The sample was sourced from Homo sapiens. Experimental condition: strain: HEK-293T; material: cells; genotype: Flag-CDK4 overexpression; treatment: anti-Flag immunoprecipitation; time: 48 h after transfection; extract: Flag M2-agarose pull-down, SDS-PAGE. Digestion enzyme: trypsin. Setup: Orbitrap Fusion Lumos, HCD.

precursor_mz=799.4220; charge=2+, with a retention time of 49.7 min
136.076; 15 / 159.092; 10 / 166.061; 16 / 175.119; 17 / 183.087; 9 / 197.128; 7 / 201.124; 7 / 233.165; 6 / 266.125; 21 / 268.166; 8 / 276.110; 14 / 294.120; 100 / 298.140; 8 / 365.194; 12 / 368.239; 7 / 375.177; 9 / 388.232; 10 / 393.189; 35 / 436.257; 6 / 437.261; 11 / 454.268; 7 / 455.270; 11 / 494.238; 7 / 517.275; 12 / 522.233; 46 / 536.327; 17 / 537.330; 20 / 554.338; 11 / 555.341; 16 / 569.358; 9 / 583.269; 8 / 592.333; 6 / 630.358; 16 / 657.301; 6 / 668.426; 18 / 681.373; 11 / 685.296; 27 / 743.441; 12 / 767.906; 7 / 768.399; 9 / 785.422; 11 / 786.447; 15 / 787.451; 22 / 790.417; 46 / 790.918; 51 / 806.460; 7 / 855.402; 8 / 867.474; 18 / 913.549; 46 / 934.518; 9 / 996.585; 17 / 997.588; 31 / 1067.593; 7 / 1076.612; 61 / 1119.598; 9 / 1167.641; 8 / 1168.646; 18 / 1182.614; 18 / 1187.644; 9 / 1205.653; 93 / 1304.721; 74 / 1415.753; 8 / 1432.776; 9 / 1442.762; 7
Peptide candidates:
1. [Formyl]-HQVEYLGLLENVR	90%
Molecular formula: C71H112N20O22
Precursor mass error: +2.2 ppm
Backbone bonds with an ion: 10 of 12
Protein: Unconventional myosin-Id (MYO1D, O94832)
Observed mass: 1596.829 Da
Interpreted peaks: {"b(2)": 294.12, "y(10)": 1205.65, "y(11)": 1304.72, "y(9)": 1076.61, "parent-H2O++ isotope": 790.92, "y(8)": 913.55, "parent-H2O++": 790.42, "b(4)": 522.23, "b(3)": 393.19, "b(5)": 685.30, "a(2)": 266.13, "y(1)": 175.12, "b(1)": 166.06, "y(5)": 630.36, "imm Y": 136.08, "b(2)-H2O": 276.11, "y(4)": 517.28, "a(3)": 365.19, "y(6)": 743.44, "y(3)": 388.23, "y(12)": 1432.78, "y(10)-H2O": 1187.64, "b(3)-H2O": 375.18, "y(12)-NH3": 1415.75, "b(7)": 855.40, "a(4)": 494.24, "a(5)": 657.30}